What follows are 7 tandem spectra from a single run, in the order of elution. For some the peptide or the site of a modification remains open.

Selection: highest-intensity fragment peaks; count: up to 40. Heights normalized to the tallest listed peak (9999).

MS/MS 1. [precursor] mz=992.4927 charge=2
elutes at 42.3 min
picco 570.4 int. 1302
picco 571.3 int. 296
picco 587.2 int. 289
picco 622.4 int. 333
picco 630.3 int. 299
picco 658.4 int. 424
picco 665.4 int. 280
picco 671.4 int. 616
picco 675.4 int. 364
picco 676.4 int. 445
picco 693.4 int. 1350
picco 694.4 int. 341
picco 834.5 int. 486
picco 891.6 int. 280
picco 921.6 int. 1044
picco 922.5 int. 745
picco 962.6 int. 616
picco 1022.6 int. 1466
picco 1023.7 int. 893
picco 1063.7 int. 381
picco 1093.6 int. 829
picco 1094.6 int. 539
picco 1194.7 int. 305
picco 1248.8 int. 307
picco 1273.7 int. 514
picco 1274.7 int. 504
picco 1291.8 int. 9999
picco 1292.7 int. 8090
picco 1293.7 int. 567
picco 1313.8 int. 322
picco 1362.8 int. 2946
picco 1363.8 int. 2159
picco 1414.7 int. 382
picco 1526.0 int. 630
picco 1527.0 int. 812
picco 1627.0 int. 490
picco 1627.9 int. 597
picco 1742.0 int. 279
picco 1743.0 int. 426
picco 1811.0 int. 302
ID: KNN[+0.9840]TYAPTATSYTPNLAR (prob. 70%); alternatively KN[+0.9840]NTYAPTATSYTPNLAR (prob. 25%)
Same sequence; the site is what is uncertain.
Protein: Gamma-aminobutyric acid receptor subunit alpha-1 (Gabra1, P62812); Protein's organism: Mus musculus
Assignments for the first candidate: 570.4 -> y5 | 671.4 -> y6 +T | 834.5 -> y7 +Y | 921.6 -> y8 +S | 1022.6 -> y9 +T | 1093.6 -> y10 +A | 1194.7 -> y11 +T | 1291.8 -> y12 +P | 1362.8 -> y13 +A | 1526.0 -> y14 +Y | 1627.0 -> y15 +T | 1742.0 -> y16 +N[+0.9840] | 622.4 -> b5 | 693.4 -> b6 +A | 891.6 -> b8 +PT | 962.6 -> b9 +A | 1063.7 -> b10 +T | 1313.8 -> b12 +SY | 1414.7 -> b13 +T | 1273.7 -> y12-H2O | 675.4 -> b6-H2O | 676.4 -> b6-NH3 | 665.4 -> a6 | 571.3 -> y5+i | 694.4 -> b6+i | 922.5 -> y8+i | 1023.7 -> y9+i | 1094.6 -> y10+i | 1292.7 -> y12+i | 1363.8 -> y13+i | 1627.9 -> y15+i

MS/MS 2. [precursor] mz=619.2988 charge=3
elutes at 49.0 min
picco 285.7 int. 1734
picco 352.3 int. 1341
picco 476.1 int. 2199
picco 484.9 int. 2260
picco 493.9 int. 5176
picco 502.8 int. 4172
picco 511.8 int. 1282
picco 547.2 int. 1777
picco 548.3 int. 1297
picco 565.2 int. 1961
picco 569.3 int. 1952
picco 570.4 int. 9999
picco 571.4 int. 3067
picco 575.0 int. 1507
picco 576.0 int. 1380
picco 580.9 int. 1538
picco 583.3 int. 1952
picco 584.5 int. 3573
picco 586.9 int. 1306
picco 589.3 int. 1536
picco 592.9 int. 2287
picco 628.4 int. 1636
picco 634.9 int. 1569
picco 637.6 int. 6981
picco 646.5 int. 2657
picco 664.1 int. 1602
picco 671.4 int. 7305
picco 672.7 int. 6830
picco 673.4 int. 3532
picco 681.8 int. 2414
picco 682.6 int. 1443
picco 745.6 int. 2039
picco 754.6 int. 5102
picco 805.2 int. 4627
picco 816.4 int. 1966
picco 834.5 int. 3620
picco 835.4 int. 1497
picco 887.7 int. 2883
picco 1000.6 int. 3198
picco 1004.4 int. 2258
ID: NN[+0.9840]TYAPTATSYTPNLAR (prob. 55%); alternatively N[+0.9840]NTYAPTATSYTPNLAR (prob. 35%)
Same sequence; the site is what is uncertain.
Protein: Gamma-aminobutyric acid receptor subunit alpha-1 (Gabra1, P62812); Protein's organism: Mus musculus
Assignments for the first candidate: 570.4 -> y5 | 285.7 -> y5(2+) | 671.4 -> y6 +T | 834.5 -> y7 +Y | 646.5 -> y12(2+) | 681.8 -> y13(2+) +A | 565.2 -> b5 | 1004.4 -> b10-H2O | 584.5 -> b11-H2O(2+) | 634.9 -> b12-H2O(2+) | 502.8 -> b10-H2O(2+) or y9-H2O(2+) | 511.8 -> y9(2+) or b10(2+) | 547.2 -> b5-H2O or y10(2+) | 816.4 -> b8-H2O or y7-H2O | 571.4 -> y5+i | 835.4 -> y7+i

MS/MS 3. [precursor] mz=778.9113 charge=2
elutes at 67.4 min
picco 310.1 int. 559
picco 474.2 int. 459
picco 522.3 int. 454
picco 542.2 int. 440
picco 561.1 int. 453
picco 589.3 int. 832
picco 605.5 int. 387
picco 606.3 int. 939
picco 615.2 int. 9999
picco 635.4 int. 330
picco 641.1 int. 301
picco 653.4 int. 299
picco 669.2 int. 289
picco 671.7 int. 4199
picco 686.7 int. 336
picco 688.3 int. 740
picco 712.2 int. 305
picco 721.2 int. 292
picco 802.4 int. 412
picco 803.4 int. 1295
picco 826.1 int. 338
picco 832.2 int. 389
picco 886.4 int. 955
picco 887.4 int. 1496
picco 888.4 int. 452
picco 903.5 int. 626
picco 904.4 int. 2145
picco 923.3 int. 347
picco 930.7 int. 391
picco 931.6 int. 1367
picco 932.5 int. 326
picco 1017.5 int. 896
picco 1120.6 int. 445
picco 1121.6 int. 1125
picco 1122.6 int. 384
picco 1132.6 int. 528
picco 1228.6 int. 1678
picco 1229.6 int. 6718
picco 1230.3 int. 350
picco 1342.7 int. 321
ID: ITIPDLTDVN[+0.9840]AIDR (prob. 98%)
Modified residues: deamidation on N10; Monoisotopic mass: 1555.8094 Da; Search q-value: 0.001
Assignments: 474.2 -> y4 | 589.3 -> y5 +N[+0.9840] | 688.3 -> y6 +V | 803.4 -> y7 +D | 904.4 -> y8 +T | 1017.5 -> y9 +L | 1132.6 -> y10 +D | 1229.6 -> y11 +P | 615.2 -> y11(2+) | 1342.7 -> y12 +I | 671.7 -> y12(2+) | 653.4 -> b6 | 886.4 -> y8-H2O | 887.4 -> y8-NH3 | 606.3 -> y11-H2O(2+) | 310.1 -> b3-H2O | 522.3 -> b5-H2O | 635.4 -> b6-H2O | 888.4 -> y8-NH3+i

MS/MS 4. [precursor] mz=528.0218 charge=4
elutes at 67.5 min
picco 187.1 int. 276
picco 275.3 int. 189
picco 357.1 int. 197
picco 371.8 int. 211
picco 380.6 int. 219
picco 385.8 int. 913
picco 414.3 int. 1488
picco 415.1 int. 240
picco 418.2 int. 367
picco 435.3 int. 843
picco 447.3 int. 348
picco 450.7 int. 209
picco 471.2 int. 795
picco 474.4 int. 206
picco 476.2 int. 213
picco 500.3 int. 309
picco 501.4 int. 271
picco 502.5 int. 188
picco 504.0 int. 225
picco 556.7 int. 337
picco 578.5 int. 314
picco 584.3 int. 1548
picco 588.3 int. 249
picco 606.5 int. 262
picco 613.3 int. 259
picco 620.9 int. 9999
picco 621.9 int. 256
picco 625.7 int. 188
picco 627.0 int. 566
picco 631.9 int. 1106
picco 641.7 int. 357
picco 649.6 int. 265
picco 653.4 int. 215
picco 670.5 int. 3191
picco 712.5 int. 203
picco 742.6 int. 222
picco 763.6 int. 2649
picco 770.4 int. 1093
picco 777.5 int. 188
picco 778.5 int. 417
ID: [+57.0215]-VADQLWVPDTYFLNDKK (prob. 30%); alternatively VAD[+57.0215]QLWVPDTYFLNDKK (prob. 10%)
Same sequence; the site is what is uncertain.
Assignments for the first candidate: 620.9 -> y10(2+) | 414.3 -> y10(3+) | 670.5 -> y11(2+) +V | 763.6 -> y12(2+) +W | 471.2 -> b4 | 584.3 -> b5 +L | 770.4 -> b6 +W | 385.8 -> b6(2+) | 435.3 -> b7(2+) +V

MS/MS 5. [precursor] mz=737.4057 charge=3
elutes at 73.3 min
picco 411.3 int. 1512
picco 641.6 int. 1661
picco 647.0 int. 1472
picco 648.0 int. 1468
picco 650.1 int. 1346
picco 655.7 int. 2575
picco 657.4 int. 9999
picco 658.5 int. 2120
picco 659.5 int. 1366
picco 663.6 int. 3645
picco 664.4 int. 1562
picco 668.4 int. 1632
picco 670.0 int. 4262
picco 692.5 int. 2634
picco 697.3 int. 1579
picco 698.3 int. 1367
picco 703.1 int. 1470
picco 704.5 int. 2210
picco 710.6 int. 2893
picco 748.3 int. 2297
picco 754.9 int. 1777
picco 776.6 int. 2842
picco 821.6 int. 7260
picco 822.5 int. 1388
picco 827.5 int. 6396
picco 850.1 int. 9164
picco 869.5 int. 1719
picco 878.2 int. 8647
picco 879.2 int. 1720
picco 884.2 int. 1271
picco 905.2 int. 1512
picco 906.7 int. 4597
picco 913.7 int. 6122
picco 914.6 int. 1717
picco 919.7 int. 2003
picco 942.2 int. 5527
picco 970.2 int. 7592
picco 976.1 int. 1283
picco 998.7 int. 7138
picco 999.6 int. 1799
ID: TLLALFTDH[+57.0215]QWVAPAVATAK (prob. 30%)
Assignments: 657.4 -> y7 | 827.5 -> y9 +VA | 668.4 -> y12(2+) +H[+57.0215]QW | 776.6 -> y14(2+) +TD | 850.1 -> y15(2+) +F | 906.7 -> y16(2+) +L | 942.2 -> y17(2+) +A | 998.7 -> y18(2+) +L | 692.5 -> b11(2+) | 658.5 -> y7+i

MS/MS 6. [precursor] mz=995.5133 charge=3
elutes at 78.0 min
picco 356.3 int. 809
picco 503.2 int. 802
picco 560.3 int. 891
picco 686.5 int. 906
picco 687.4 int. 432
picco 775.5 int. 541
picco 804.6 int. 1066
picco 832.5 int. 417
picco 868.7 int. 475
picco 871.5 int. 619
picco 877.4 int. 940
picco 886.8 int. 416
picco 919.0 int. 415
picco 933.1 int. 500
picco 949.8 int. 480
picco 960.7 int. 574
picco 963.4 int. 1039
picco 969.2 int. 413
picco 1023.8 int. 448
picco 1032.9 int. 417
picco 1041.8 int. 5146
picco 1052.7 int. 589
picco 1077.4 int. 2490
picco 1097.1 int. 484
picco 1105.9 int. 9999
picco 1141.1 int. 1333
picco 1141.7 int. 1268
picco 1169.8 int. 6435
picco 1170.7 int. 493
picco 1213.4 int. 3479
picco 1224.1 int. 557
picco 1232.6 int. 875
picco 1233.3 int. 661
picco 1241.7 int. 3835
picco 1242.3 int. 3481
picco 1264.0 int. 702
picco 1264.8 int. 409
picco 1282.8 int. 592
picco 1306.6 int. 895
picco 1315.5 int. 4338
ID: [+27.9949]-ITIFGSGAGASC[+57.0215]VNLLILSHHSEGLFQK (prob. 35%)
Assignments: 1282.8 -> y11 | 868.7 -> y15(2+) | 1041.8 -> y18(2+) +SC[+57.0215]V | 1077.4 -> y19(2+) +A | 1105.9 -> y20(2+) +G | 1141.1 -> y21(2+) +A | 1213.4 -> y23(2+) +SG | 1241.7 -> y24(2+) +G | 1315.5 -> y25(2+) +F | 877.4 -> y25(3+) | 356.3 -> b3 +[+27.9949]-ITI | 503.2 -> b4 +F | 560.3 -> b5 +G | 775.5 -> b8 +SGA | 832.5 -> b9 +G | 686.5 -> b7-H2O | 804.6 -> a9 | 1169.8 -> y22(2+) or y10 | 1232.6 -> y24-H2O(2+) or b13-NH3 | 1306.6 -> y25-H2O(2+) or y25-NH3(2+) | 687.4 -> b7-H2O+i

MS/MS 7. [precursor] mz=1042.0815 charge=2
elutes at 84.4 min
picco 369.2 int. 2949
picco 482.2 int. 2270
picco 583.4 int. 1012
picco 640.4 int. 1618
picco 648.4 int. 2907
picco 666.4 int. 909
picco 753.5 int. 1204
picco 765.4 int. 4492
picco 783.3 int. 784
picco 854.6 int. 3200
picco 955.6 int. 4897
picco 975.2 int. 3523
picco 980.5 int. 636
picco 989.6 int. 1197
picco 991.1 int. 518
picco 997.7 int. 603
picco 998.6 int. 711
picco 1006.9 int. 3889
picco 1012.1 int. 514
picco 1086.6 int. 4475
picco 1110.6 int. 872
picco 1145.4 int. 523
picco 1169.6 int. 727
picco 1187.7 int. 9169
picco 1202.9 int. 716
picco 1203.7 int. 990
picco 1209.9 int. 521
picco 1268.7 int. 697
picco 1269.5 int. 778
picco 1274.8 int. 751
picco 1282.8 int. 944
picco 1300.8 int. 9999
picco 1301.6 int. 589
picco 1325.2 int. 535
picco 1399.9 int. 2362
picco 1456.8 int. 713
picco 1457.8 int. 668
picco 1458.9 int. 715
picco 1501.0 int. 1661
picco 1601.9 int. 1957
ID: [+27.9949]-VALGITTVLTMTTINTHLR (prob. 80%)
Assignments: 640.4 -> y5 | 753.5 -> y6 +I | 854.6 -> y7 +T | 955.6 -> y8 +T | 1086.6 -> y9 +M | 1187.7 -> y10 +T | 1300.8 -> y11 +L | 1399.9 -> y12 +V | 1501.0 -> y13 +T | 1601.9 -> y14 +T | 369.2 -> b4 | 482.2 -> b5 +I | 583.4 -> b6 +T | 997.7 -> b10 | 1169.6 -> y10-H2O | 1282.8 -> y11-H2O | 666.4 -> b7-H2O | 765.4 -> b8-H2O | 1110.6 -> b11-H2O | 1301.6 -> y11+i

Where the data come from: Species in the dataset: Mus musculus and Rattus norvegicus. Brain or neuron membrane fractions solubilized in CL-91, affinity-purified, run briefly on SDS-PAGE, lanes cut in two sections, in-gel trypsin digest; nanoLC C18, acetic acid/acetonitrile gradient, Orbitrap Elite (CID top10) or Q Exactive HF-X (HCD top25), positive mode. The sample: material: brain membrane fraction; treatment: affinity purification with anti-GBRA1; method: Orbitrap Elite, CID top10. Peptides were produced with trypsin as the protease. Expect fragment mass errors of up to 0.5 m/z.